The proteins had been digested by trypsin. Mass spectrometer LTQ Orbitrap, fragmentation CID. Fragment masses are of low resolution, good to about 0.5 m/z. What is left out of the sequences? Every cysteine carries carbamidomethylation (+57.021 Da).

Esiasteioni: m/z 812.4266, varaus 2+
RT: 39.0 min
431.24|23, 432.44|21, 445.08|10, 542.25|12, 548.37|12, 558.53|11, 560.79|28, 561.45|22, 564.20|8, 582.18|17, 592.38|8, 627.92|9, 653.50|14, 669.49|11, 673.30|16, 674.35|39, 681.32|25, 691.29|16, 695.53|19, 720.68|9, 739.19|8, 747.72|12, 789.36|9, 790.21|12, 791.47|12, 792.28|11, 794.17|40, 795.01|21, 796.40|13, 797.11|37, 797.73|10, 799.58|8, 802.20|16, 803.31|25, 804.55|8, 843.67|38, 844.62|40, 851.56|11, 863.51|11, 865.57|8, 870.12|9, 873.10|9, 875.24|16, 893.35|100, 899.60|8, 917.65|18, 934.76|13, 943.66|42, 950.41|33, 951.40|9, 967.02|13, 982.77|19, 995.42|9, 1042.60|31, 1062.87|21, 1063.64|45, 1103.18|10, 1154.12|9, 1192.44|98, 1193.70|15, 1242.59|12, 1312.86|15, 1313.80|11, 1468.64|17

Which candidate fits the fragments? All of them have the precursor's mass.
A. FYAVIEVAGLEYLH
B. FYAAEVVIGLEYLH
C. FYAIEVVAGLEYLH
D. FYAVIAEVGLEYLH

Option B: FYAAEVVIGLEYLH. Matches among the b and y ions: 12 for A, 16 for B, 12 for C and 12 for D.

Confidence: almost certain
Peak identities: 561.45 y4; 564.20 b5-H2O; 582.18 b5; 674.35 y5; 681.32 b6; 739.19 y13++; 803.31 parent-H2O++; 844.62 y7; 865.57 a8; 893.35 b8; 943.66 y8; 950.41 b9; 951.40 b9 13C; 1042.60 y9; 1063.64 b10; 1192.44 b11; 1242.59 y11; 1468.64 b13